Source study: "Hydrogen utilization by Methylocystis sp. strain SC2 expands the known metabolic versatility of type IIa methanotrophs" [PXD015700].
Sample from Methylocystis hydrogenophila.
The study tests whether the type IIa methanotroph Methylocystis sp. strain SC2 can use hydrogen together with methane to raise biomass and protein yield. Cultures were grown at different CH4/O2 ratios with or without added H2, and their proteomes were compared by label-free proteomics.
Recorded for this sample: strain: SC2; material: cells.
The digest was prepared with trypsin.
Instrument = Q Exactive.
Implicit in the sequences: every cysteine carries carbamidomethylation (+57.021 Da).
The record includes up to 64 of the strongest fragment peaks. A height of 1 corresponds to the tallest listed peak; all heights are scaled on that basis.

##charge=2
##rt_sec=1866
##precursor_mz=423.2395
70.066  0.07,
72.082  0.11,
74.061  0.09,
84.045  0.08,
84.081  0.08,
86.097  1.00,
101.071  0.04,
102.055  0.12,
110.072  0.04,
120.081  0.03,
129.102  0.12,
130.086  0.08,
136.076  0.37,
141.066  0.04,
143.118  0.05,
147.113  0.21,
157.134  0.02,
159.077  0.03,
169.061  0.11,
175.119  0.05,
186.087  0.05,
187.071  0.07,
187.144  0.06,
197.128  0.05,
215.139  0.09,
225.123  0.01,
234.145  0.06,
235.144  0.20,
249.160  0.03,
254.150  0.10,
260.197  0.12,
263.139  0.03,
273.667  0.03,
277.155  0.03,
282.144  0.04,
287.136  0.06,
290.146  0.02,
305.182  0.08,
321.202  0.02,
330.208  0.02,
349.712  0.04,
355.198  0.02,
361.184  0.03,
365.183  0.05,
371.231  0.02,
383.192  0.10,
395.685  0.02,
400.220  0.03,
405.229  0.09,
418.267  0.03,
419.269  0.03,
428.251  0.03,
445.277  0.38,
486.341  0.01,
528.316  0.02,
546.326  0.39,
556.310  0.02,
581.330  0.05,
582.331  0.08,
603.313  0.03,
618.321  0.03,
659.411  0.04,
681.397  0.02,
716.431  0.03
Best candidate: EGLTGQLK
Probability correct: 0.99
Alternatives: nothing close
Calculated monoisotopic mass: 844.4654 Da; Precursor error: -1.2 ppm; Source protein: LysR family transcriptional regulator (EHO51_01440, A0A3G8MB57); Location: 86-93; Neutral mass: 844.464 Da; Order not shown by the fragments: G5-Q6
Assignments:
* 147.113 = y1
* 260.197 = y2
* 445.277 = y4
* 546.326 = y5
* 273.667 = y5(2+)
* 659.411 = y6
* 330.208 = y6(2+)
* 716.431 = y7
* 187.071 = b2
* 129.102 = y1-H2O
* 130.086 = y1-NH3
* 371.231 = y3-NH3
* 428.251 = y4-NH3
* 528.316 = y5-H2O
* 321.202 = y6-H2O(2+)
* 349.712 = y7-H2O(2+)
* 169.061 = b2-H2O
* 282.144 = b3-H2O
* 383.192 = b4-H2O
* 102.055 = a1
* 159.077 = a2
* 186.087 = internal GQ
* 187.144 = internal LT-CO
* 197.128 = internal LT-H2O
* 215.139 = internal LT
* 287.136 = internal TGQ
* 400.220 = internal LTGQ
* 74.061 = imm T
* 84.045 = imm E-H2O
* 84.081 = imm K-NH3
* 86.097 = imm L/I
* 101.071 = imm Q